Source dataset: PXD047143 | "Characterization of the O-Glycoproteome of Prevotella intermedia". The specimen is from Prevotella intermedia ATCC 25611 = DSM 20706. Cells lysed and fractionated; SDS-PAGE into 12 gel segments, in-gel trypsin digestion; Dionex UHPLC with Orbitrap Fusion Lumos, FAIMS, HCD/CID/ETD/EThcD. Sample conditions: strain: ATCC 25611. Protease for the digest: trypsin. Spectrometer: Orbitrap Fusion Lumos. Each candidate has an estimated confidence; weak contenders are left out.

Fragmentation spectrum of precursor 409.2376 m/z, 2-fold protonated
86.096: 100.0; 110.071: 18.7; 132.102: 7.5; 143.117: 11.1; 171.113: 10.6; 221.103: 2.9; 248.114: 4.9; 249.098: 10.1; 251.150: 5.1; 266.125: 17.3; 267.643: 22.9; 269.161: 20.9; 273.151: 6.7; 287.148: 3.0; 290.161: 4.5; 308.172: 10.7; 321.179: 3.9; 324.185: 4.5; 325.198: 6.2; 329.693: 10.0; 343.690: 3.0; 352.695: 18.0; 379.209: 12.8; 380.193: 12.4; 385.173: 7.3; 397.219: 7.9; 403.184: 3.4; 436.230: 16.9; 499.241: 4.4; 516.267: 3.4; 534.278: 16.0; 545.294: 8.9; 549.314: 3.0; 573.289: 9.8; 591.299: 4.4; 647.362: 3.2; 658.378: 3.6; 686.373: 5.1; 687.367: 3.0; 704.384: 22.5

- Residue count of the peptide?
  The peptide has 7 residues.

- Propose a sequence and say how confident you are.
  IGLHQHL
Chance of being right: 99%

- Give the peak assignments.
  86.096 immonium L/I, 110.071 immonium H, 132.102 y(1), 143.117 a(2), 171.113 b(2), 251.150 y(2)-18, 266.125 internal HQ, 267.643 y(4)^2, 269.161 y(2), 308.172 internal GLH, 324.185 y(5)^2, 343.690 b(6)^2, 352.695 y(6)^2, 379.209 y(3)-18, 380.193 y(3)-17, 397.219 y(3), 403.184 internal HQH, 436.230 internal GLHQ, 516.267 y(4)-18, 534.278 y(4), 549.314 b(5), 647.362 y(5), 658.378 a(6), 686.373 b(6), 704.384 y(6)

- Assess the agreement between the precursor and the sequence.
  theoretical_mz=409.2376; error=0.0 ppm.

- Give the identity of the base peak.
  Ion immonium L/I is the peak at m/z 86.096: the immonium ion of leucine or isoleucine.

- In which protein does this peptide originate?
  Fe-S metabolism protein SufE (CTI18_03135, A0A2G8IA37), residues 107 to 113 (not unique: other genes encoding it, 7).

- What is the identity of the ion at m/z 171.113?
  Identity of m/z 171.113: b(2) - the first 2 residues (IG), charge 1+.